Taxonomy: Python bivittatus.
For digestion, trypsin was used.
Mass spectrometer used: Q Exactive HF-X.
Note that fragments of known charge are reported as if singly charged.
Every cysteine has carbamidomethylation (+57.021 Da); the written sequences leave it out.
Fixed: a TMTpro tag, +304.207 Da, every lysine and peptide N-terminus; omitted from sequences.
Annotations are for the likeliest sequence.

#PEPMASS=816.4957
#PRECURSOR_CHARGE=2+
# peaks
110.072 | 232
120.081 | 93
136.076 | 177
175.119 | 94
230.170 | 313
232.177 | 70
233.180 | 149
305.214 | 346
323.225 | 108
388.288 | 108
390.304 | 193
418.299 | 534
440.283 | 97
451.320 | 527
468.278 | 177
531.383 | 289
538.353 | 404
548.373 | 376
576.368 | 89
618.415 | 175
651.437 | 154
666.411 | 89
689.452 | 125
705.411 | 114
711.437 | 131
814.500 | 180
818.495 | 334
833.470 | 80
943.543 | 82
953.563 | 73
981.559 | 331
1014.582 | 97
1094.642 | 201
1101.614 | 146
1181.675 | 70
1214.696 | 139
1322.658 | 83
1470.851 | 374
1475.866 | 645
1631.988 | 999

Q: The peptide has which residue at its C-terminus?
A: Lysine, written K.

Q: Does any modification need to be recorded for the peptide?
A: Modifications to report: none.

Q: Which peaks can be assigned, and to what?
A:
mz,ion
1631.988,p
418.299,b1
451.320,y1
538.353,y2
305.214,intact tag
818.495,b5
981.559,b6
531.383,b2
1094.642,b7
390.304,a1
814.500,y4
136.076,immonium Y
618.415,b3
651.437,y3
1101.614,y7
1214.696,y8
689.452,b4
1014.582,y6
943.543,y5
953.563,a6
1181.675,b8

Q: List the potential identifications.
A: LLSAEYISK (confidence 0.99)